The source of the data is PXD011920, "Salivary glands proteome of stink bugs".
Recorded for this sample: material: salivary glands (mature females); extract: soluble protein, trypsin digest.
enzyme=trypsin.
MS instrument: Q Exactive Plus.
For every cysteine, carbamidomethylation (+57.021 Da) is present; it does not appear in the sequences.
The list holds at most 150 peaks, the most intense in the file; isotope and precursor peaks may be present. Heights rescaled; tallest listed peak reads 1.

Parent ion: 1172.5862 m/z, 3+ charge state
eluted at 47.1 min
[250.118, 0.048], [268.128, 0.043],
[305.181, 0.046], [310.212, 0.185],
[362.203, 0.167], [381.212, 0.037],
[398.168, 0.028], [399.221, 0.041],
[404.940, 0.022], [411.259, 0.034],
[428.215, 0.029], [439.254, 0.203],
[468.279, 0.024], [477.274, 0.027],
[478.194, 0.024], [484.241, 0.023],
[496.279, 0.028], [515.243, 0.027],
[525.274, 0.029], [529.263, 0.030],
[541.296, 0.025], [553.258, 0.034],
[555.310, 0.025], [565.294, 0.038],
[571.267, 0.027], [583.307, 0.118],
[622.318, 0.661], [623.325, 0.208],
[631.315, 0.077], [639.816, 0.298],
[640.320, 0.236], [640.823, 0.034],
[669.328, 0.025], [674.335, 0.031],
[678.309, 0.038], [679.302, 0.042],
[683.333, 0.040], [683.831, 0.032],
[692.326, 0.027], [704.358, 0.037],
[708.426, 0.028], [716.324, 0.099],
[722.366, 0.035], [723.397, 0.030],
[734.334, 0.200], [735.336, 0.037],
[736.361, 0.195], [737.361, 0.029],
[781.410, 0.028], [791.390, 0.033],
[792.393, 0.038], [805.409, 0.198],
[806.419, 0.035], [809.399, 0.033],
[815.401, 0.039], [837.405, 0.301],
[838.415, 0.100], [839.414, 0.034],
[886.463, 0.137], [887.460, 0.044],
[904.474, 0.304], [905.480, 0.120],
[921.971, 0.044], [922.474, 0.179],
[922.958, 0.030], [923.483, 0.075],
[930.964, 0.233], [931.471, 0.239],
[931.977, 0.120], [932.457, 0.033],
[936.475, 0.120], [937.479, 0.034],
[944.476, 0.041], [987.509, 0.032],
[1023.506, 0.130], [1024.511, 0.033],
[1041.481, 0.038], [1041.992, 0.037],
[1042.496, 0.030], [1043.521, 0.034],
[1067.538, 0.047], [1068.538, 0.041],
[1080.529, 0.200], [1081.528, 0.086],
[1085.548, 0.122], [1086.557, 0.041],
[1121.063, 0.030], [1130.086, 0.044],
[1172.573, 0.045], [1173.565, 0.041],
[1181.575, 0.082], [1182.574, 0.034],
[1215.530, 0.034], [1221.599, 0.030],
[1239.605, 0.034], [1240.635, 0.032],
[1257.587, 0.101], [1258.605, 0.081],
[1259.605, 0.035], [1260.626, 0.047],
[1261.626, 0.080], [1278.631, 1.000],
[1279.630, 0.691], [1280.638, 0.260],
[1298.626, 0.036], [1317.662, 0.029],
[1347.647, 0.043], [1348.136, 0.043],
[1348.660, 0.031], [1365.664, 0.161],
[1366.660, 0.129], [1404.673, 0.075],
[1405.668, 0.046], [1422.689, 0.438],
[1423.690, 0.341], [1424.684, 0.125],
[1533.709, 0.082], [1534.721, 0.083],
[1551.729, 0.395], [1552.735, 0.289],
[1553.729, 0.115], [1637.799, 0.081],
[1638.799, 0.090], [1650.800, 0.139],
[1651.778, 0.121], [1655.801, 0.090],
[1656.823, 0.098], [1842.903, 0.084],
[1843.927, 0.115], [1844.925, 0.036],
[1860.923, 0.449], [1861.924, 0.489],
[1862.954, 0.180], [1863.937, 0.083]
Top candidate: LIYSSSATVYGDPTSLPLVEGSPTGSVTNPYGGTK - very strong
Chemical formula: C156H243N37O55; Calculated mass: 3514.7355 Da; Precursor error: +0.4 ppm; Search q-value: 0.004; Observed mass: 3514.737 Da; Termini: one end was not made by the enzyme
Ion assignments:
- y3, 305.18
- internal-PLV, 310.21
- y4, 362.20
- internal-PTSL, 399.22
- internal-SLPL, 411.26
- internal-PLVE, 439.25
- b4, 477.27
- y5, 525.27
- internal-PLVEGS, 583.31
- y6, 622.32
- y6 13C, 623.33
- y13-NH3²⁺, 631.32
- y13²⁺, 639.82
- y13²⁺ 13C, 640.32
- y13²⁺ 13C2, 640.82
- y14-H2O²⁺, 674.34
- y14²⁺, 683.33
- y14²⁺ 13C, 683.83
- b7-H2O, 704.36
- b7, 722.37
- y7, 736.36
- y7 13C, 737.36
- b8-H2O, 805.41
- b8-H2O 13C, 806.42
- y8, 837.41
- y8 13C, 838.42
- y8 13C2, 839.41
- b9-H2O, 904.47
- b9-H2O 13C, 905.48
- y19-H2O²⁺, 921.97
- b9, 922.47
- b9 13C, 923.48
- y19²⁺, 930.96
- y19²⁺ 13C, 931.47
- y19²⁺ 13C2, 931.98
- y9, 936.48
- y9 13C, 937.48
- y20²⁺, 987.51
- y10, 1023.51
- y10 13C, 1024.51
- b10-H2O, 1067.54
- b10-H2O 13C, 1068.54
- y11, 1080.53
- y11 13C, 1081.53
- b10, 1085.55
- b10 13C, 1086.56
- y23-H2O²⁺, 1121.06
- y23²⁺, 1130.09
- y12, 1181.58
- y12 13C, 1182.57
- b12-H2O, 1239.61
- b12, 1257.59
- y13-H2O, 1260.63
- y13-NH3, 1261.63
- y13, 1278.63
- y13 13C, 1279.63
- y13 13C2, 1280.64
- y14-H2O, 1347.65
- y14-H2O 13C, 1348.66
- y14, 1365.66
- y14 13C, 1366.66
- y15-H2O, 1404.67
- y15-H2O 13C, 1405.67
- y15, 1422.69
- y15 13C, 1423.69
- y15 13C2, 1424.68
- y16-H2O, 1533.71
- y16-H2O 13C, 1534.72
- y16, 1551.73
- y16 13C, 1552.74
- y16 13C2, 1553.73
- b16-H2O, 1637.80
- b16-H2O 13C, 1638.80
- y17, 1650.80
- b16, 1655.80
- y19-H2O, 1842.90
- y19-NH3, 1843.93
- y19-NH3 13C, 1844.93
- y19, 1860.92
- y19 13C, 1861.92